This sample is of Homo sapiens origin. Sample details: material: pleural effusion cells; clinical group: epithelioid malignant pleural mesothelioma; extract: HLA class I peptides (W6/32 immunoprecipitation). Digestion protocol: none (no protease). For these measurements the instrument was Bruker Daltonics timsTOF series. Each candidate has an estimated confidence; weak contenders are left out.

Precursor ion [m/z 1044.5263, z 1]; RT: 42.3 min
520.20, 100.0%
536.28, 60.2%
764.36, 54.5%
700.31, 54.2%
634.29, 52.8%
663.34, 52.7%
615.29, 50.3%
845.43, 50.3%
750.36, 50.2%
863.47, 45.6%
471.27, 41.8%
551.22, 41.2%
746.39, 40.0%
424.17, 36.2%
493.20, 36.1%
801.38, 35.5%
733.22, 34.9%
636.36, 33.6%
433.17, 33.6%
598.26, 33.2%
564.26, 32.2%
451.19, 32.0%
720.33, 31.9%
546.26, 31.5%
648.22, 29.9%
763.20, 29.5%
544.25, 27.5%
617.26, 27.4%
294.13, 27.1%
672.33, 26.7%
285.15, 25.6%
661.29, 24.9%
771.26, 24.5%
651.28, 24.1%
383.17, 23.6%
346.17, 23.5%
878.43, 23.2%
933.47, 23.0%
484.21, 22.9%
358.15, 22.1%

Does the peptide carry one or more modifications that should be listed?
None to report.

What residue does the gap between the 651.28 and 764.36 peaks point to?
Gap of 113.08 observed, consistent with residue mass 113.08 for leucine or isoleucine (L/I).

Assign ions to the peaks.
451.19 → b4
564.26 → b5 +L
651.28 → b6 +S
764.36 → b7 +L
863.47 → b8 +V
433.17 → b4-H2O
546.26 → b5-H2O
746.39 → b7-H2O
845.43 → b8-H2O

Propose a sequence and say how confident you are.
YTEGLSLVY - confident

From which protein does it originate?
Ribosome assembly protein METTL17, mitochondrial (METTL17, Q9H7H0), residues 150 to 158.